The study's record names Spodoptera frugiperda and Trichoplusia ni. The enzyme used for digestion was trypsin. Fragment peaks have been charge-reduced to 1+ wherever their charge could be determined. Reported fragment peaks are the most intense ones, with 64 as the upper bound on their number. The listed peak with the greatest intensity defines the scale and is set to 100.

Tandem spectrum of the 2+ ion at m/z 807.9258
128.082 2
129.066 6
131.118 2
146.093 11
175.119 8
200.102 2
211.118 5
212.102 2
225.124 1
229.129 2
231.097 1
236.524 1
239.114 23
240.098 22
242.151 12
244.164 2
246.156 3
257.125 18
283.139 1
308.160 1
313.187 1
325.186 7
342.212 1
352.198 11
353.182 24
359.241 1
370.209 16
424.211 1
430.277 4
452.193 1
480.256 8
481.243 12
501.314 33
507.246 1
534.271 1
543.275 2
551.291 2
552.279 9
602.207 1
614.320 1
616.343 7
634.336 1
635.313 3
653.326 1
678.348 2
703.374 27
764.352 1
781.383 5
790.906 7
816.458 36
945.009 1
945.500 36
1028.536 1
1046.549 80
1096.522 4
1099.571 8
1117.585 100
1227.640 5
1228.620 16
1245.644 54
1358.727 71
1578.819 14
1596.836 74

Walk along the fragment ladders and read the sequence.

Since the precursor at m/z 807.9258 has charge 2+, its neutral mass is 1613.837 Da.

From the C-terminus, the y series, with water plus one proton (19.018) as its origin:
y1 175.119: +156.101 = R
y2 246.156: +71.037 = A
y3 359.241: +113.085 = L/I
y4 430.277: +71.036 = A
y5 501.314: +71.037 = A
y6 616.343: +115.029 = D
y7 703.374: +87.031 = S
y8 816.458: +113.084 = L/I
y9 945.500: +129.042 = E
y10 1046.549: +101.049 = T
y11 1117.585: +71.036 = A
y12 1245.644: +128.059 = Q
y13 1358.727: +113.083 = L/I
Delta mass, final y ion to intact peptide (MH+): 256.12 = a gap consistent with Q + Q

b series, read from the N-terminus, beginning at a proton (1.007):
b2 257.125: +256.118 = a gap consistent with Q + Q
b3 370.209: +113.084 = L/I

From these steps alone: (256.118 Da)LQATELSDAALAR. Read L as L or I.

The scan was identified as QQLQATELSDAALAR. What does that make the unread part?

QQ accounts for the 256.118 gap (calc. 256.117).
Peptide mass: 1613.837 Da (calculated).

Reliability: 0.99
Marked peaks:
- y1, 175.119
- y2, 246.156
- y3, 359.241
- y4, 430.277
- y5, 501.314
- y6, 616.343
- y7, 703.374
- y8, 816.458
- y9, 945.500
- y10, 1046.549
- y11, 1117.585
- y12, 1245.644
- y13, 1358.727
- b2, 257.125
- b3, 370.209
- y10-H2O, 1028.536
- y11-H2O, 1099.571
- y12-H2O, 1227.640
- y12-NH3, 1228.620
- y12-H2O++, 614.320
- b2-H2O, 239.114
- b2-NH3, 240.098
- b3-H2O, 352.198
- b3-NH3, 353.182
- b4-H2O, 480.256
- b4-NH3, 481.243
- b5-H2O, 551.291
- b5-NH3, 552.279
- b6-NH3, 653.326
- b7-H2O, 781.383
- b10-H2O, 1096.522
- a2, 229.129
- a3, 342.212
- internal QA, 200.102
- internal TE, 231.097
- internal QL, 242.151
- internal LQA, 313.187